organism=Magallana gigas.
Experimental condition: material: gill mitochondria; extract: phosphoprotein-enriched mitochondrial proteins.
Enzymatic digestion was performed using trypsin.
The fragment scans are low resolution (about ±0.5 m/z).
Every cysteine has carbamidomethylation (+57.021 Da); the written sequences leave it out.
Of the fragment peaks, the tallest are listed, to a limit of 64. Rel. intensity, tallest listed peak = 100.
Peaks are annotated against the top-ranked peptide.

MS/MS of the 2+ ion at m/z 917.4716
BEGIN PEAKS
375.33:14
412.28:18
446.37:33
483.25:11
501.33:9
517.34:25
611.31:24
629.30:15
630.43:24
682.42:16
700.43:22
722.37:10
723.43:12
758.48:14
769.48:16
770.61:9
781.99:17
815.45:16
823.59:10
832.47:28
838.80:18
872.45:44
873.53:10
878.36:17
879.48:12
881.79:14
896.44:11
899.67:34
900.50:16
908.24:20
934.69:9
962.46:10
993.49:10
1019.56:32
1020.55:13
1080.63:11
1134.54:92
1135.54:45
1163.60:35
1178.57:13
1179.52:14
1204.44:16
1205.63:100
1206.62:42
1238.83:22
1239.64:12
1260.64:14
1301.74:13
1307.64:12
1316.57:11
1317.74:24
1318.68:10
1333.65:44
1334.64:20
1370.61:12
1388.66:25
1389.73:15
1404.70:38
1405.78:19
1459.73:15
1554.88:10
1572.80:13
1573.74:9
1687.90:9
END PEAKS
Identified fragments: y3 +LDK (375.33), y4 +A (446.37), y5 +A (517.34), y6 +L (630.43), y7 +Q (758.48), y8 +N (872.45), y9 +F (1019.56), y10 +D (1134.54), y11 +A (1205.63), y12 +Q (1333.65), y13 +A (1404.70), y15 2+ +SA (781.99), b6 (501.33), b7 +Q (629.30), b8 +A (700.43), b9 +D (815.45), b10 +F (962.46), b12 +NQ (1204.44), b13 +L (1317.74), b14 +A (1388.66), b15 +A (1459.73), b16 +L (1572.80), b17 +D (1687.90), b5-H2O (412.28), b6-H2O (483.25), b7-H2O (611.31), b8-H2O (682.42), b14-H2O (1370.61), b16-H2O (1554.88), y8 iso1 (873.53), y9 iso1 (1020.55), y10 iso1 (1135.54), y11 iso1 (1206.62), b13 iso1 (1318.68), y12 iso1 (1334.64), b14 iso1 (1389.73), y13 iso1 (1405.78), b16 iso1 (1573.74)
Peptide: ASLSAAQADFNQLAALDK 99%
PTMs: none; Elemental formula: C79H128N22O28; Theoretical neutral mass: 1832.9268 Da; Intensity explained: 70%; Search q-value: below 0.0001; Neutral mass: 1832.929 Da; Residues the ladder does not order: A1-L3, S4-A5